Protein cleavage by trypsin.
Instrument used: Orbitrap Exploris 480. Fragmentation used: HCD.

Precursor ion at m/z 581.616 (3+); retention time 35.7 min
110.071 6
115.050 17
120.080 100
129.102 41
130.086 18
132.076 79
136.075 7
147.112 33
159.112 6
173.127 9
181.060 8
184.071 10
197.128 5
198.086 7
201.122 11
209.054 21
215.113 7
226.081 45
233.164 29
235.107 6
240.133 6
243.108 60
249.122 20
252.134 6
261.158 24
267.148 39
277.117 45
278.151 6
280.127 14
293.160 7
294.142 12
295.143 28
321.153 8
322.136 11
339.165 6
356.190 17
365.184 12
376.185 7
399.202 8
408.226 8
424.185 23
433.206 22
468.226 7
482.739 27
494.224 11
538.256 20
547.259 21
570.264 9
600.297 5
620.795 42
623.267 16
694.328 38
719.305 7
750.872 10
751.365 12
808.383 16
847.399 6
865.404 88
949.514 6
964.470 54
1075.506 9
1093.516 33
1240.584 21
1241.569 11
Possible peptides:
1) NQLFFEVGGKEESMK [99%]
Matched intensity: 78%; Backbone bonds with an ion: 13 of 14; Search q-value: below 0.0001; Neutral mass: 1741.826 Da; Order taken from the database: N1-Q2
Fragment matches:
147.112,y1
278.151,y2
365.184,y3
494.224,y4
623.267,y5
751.365,y6
376.185,y6(2+)
808.383,y7
865.404,y8
433.206,y8(2+)
964.470,y9
482.739,y9(2+)
1093.516,y10
547.259,y10(2+)
1240.584,y11
620.795,y11(2+)
694.328,y12(2+)
750.872,y13(2+)
243.108,b2
356.190,b3
129.102,y1-H2O
130.086,y1-NH3
847.399,y8-H2O
1075.506,y10-H2O
538.256,y10-H2O(2+)
226.081,b2-NH3
339.165,b3-NH3
215.113,a2
115.050,int. GG
233.164,int. LF-CO
249.122,int. FE-CO
261.158,int. LF
267.148,int. FF-CO
277.117,int. FE
295.143,int. FF
408.226,int. LFF
424.185,int. FFE
120.080,imm. F